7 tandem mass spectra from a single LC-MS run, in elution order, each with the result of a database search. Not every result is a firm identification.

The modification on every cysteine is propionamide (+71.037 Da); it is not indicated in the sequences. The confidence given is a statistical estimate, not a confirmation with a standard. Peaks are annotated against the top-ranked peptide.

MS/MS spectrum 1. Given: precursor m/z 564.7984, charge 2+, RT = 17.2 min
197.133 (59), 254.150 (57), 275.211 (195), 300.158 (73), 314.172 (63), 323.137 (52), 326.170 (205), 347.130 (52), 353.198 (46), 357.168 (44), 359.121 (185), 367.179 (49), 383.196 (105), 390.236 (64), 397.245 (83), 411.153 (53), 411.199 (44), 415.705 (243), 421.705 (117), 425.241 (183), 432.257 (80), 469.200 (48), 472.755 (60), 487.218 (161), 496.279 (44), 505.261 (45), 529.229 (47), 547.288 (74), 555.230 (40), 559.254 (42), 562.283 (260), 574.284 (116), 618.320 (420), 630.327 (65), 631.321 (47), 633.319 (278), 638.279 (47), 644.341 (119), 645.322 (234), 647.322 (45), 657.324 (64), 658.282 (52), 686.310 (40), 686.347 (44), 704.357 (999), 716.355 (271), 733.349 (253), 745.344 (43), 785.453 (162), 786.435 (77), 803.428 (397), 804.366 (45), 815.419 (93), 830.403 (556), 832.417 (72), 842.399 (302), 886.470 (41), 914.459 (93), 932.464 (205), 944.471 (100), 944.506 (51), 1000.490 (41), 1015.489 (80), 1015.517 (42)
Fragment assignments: 633.319: y6, 803.428: y8 +GL, 326.170: b3 +DIP, 383.196: b4 +G, 496.279: b5 +L, 914.459: b9
Match: DIPGLTDTTVP
Confidence: very low

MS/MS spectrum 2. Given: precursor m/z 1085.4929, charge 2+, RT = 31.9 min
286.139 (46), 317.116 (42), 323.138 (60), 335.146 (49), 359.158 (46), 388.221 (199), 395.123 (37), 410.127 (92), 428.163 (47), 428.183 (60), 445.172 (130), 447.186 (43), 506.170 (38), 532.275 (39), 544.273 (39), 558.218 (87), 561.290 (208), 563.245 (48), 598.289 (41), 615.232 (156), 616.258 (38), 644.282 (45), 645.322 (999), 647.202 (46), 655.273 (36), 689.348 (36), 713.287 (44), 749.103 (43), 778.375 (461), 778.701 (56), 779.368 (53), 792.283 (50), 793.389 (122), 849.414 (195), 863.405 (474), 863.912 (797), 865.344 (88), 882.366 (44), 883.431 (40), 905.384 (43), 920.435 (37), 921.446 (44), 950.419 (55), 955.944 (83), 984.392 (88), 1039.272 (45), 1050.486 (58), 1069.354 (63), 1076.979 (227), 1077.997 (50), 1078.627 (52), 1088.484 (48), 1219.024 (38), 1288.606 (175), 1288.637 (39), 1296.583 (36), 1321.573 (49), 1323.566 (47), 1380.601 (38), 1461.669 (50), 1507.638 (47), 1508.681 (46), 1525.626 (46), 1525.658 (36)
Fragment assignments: 388.221: y4, 532.275: y6 +GS, 645.322: y7 +P[+15.9949], 849.414: y9 +GF, 920.435: y10 +A, 1288.606: y14, 778.375: y17++ +PP[+15.9949]G, 863.405: y19++ +P[+15.9949]G, 955.944: y21++ +GQ, 445.172: b5, 558.218: b6 +P[+15.9949], 615.232: b7 +G, 882.366: b10 +PP[+15.9949]G, 1321.573: b15, 1525.658: b17 +GF, 865.344: b10-NH3, 1507.638: b17-H2O, 1076.979: precursor-NH3++, 863.912: y19++ isotope
Match: GSDGQP[+15.9949]GPP[+15.9949]GPP[+15.9949]GTAGFP[+15.9949]GSP[+15.9949]GAK
Confidence: very low

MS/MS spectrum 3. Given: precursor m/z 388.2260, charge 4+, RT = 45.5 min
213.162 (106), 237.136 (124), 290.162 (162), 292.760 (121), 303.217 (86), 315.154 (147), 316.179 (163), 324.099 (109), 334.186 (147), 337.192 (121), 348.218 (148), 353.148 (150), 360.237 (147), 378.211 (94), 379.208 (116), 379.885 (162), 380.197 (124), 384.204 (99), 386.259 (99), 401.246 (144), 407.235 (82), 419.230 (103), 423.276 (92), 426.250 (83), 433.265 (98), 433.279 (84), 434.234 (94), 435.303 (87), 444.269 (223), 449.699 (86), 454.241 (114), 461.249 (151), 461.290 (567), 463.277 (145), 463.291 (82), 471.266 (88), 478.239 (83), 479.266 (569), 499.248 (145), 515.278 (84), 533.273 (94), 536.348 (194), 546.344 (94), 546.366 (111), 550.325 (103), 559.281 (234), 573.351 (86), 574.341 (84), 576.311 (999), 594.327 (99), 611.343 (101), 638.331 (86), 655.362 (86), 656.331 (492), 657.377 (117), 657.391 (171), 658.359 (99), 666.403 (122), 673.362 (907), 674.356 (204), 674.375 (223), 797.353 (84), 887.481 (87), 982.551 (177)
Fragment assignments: 303.217: y2 +KR, 461.290: y4 +GT, 576.311: y5 +D, 673.362: y6 +P, 887.481: y8 +TL, 379.885: y10+++ +HL, 559.281: y5-NH3, 655.362: y6-H2O, 656.331: y6-NH3, 982.551: y9-H2O, 666.403: y12-H2O++
Match: AEIVHLTLPDGTKR
Confidence: fairly high

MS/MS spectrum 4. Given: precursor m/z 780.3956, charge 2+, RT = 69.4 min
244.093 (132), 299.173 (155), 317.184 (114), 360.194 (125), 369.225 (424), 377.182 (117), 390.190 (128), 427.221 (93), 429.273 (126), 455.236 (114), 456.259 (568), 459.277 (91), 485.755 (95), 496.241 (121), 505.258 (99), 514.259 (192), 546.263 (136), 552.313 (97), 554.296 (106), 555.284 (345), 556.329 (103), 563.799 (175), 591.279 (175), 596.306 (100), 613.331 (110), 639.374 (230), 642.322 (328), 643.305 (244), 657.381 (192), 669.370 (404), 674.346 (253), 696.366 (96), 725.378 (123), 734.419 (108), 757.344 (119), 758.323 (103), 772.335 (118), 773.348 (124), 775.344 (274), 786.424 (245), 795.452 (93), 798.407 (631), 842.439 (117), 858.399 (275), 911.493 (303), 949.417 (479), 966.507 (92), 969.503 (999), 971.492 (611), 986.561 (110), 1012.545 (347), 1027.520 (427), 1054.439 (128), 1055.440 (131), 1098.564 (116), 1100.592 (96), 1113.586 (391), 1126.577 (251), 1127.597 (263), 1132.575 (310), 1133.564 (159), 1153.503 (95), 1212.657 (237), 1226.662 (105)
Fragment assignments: 555.284: y5, 725.378: y7 +AV, 969.503: y9 +PF, 1132.575: y10 +Y, 591.279: b5
Match: EGLQYPFAVTSYGK
Confidence: low

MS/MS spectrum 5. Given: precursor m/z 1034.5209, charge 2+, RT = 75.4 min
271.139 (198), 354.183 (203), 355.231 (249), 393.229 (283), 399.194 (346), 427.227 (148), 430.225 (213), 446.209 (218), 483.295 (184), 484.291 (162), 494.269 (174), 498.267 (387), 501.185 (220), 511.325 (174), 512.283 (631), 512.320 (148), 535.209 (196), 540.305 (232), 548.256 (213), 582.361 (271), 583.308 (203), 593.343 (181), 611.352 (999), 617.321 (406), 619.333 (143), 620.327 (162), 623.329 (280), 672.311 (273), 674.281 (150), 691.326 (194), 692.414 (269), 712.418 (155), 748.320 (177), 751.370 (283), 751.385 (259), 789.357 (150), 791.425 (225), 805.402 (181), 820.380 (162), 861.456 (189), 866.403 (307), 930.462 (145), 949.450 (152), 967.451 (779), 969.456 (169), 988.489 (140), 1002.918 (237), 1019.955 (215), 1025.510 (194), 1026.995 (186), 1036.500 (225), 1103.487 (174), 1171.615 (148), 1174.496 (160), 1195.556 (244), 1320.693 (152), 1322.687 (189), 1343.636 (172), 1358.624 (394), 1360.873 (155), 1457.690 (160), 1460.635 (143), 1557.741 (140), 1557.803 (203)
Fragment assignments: 393.229: y3 +FAR, 494.269: y4 +T, 751.370: y6 +QE, 866.403: y7 +N[+0.9840], 967.451: y8 +T, 1195.556: y10 +DI, 1358.624: y11 +Y, 1457.690: y12 +V, 399.194: b5, 512.283: b6 +I, 611.352: b7 +V, 949.450: y8-H2O, 593.343: b7-H2O, 692.414: b8-H2O, 1557.741: b15-NH3, 484.291: a6, 1025.510: precursor-H2O++, 271.139: internal AQA
Match: GAQAAIVVYDITN[+0.9840]QETFAR
Confidence: high

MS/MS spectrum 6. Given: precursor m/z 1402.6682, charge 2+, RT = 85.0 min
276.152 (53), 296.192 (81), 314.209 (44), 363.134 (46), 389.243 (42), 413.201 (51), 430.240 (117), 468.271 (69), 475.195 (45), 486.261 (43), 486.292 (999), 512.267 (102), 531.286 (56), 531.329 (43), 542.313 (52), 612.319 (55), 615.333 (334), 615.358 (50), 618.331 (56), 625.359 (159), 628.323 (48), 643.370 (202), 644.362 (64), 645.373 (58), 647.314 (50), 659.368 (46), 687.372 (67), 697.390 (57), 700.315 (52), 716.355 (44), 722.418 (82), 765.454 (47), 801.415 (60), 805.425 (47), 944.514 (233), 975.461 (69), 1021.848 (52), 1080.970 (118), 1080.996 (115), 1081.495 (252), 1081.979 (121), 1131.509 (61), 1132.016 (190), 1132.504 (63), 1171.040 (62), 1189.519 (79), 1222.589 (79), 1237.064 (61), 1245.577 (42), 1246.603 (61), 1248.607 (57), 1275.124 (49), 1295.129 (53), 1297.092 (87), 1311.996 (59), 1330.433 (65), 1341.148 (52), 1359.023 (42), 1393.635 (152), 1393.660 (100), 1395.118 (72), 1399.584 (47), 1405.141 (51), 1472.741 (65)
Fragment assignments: 276.152: y2 +EK, 389.243: y3 +I, 486.292: y4 +P, 615.333: y5 +E, 801.415: y6 +W, 975.461: y7 +C, 1080.996: y18++, 1131.509: y19++ +T, 1245.577: y21++ +ID, 314.209: b3 +LTV, 542.313: b5 +ID, 643.370: b6 +T, 944.514: b9 +PGF, 1237.064: y21-NH3++, 296.192: b3-H2O, 625.359: b6-H2O, 722.418: b7-H2O, 1393.660: precursor-NH3++, 1081.495: y18++ isotope, 1132.016: y19++ isotope
Match: LTVIDTPGFGDQINNENCWEPIEK selected as M+1
Confidence: very low
Other contenders: LTVIDTPGFGDQIN[+0.9840]NENCWEPIEK, very low; LTVIDTPGFGDQINNEN[+0.9840]CWEPIEK, very low; LTVIDTPGFGDQINN[+0.9840]ENCWEPIEK, very low

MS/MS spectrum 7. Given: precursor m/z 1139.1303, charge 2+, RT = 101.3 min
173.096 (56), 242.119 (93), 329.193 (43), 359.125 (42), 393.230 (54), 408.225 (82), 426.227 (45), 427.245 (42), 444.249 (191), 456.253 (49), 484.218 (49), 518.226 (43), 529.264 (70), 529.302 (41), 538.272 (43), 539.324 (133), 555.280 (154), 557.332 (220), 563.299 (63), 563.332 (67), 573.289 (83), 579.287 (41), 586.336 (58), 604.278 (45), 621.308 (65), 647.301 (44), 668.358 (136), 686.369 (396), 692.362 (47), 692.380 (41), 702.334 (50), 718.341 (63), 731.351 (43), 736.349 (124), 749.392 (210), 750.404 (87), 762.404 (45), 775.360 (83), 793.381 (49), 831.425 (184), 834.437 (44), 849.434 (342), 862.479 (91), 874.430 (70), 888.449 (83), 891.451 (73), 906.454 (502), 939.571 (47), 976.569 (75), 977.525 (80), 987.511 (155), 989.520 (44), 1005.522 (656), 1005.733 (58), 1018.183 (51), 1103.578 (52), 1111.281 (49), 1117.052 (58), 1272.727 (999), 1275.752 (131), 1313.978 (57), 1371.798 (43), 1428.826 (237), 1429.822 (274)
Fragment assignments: 393.230: y3 +FAR, 563.332: y5 +AV, 692.380: y6 +E, 749.392: y7 +G, 862.479: y8 +I, 1272.727: y12, 1371.798: y13 +V, 1428.826: y14 +G, 444.249: b5, 557.332: b6 +L, 686.369: b7 +E, 849.434: b8 +Y, 906.454: b9 +G, 1005.522: b10 +V, 426.227: b5-H2O, 539.324: b6-H2O, 668.358: b7-H2O, 831.425: b8-H2O, 888.449: b9-H2O, 987.511: b10-H2O, 977.525: a10, 1429.822: y14 isotope
Match: TAISALEYGVPVTLIGEAVFAR
Confidence: high

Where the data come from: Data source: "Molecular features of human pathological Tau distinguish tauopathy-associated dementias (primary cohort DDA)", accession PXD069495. The sample was sourced from Homo sapiens. The sample: material: cerebral cortex; clinical group: Alzheimer disease; extract: sarkosyl-insoluble fraction. enzyme=trypsin. Mass spectrometer used: timsTOF Pro.